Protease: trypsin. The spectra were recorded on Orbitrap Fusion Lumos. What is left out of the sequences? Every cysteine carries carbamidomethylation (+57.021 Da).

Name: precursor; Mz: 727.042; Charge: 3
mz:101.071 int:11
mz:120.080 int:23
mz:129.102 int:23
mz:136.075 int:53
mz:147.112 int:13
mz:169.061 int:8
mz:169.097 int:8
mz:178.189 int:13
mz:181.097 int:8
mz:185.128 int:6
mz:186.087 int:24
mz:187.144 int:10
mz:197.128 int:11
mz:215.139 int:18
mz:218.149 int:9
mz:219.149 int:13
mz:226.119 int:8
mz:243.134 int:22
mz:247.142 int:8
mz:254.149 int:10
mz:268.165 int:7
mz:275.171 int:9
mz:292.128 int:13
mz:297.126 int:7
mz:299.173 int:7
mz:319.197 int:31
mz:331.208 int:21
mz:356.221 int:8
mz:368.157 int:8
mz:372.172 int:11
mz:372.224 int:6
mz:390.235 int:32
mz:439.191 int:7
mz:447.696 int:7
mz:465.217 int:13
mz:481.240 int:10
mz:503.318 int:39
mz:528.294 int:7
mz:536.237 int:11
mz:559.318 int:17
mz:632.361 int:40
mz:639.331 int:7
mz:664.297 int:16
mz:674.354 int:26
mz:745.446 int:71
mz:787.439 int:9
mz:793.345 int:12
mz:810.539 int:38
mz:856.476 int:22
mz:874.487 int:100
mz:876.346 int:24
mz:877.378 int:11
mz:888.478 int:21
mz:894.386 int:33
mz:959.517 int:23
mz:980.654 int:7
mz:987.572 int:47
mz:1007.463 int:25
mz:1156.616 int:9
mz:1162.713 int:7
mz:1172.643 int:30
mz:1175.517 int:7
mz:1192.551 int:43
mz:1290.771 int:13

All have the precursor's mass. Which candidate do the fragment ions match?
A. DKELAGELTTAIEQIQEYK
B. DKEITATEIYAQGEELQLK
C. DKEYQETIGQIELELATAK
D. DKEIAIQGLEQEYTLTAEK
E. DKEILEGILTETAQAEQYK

C, namely DKEYQETIGQIELELATAK. Matched b and y ions by option: 1 for A, 1 for B, 17 for C, 1 for D and 1 for E.

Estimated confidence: 0.99
Interpreted peaks:
  147.112 y(1)
  218.149 y(2)
  319.197 y(3)
  390.235 y(4)
  503.318 y(5)
  632.361 y(6)
  745.446 y(7)
  874.487 y(8)
  987.572 y(9)
  1172.643 y(11)
  536.237 b(4)
  664.297 b(5)
  793.345 b(6)
  894.386 b(7)
  447.696 b(7)++
  1007.463 b(8)
  1192.551 b(10)
  129.102 y(1)-H2O
  372.224 y(4)-H2O
  856.476 y(8)-H2O
  226.119 b(2)-H2O
  1175.517 b(10)-NH3
  185.128 internal-LA
  186.087 internal-GQ
  187.144 internal-TI-CO
  197.128 internal-TI-H2O
  215.139 internal-TI
  243.134 internal-IE
  292.128 internal-YQ
  299.173 internal-IGQ
  101.071 immonium Q
  136.075 immonium Y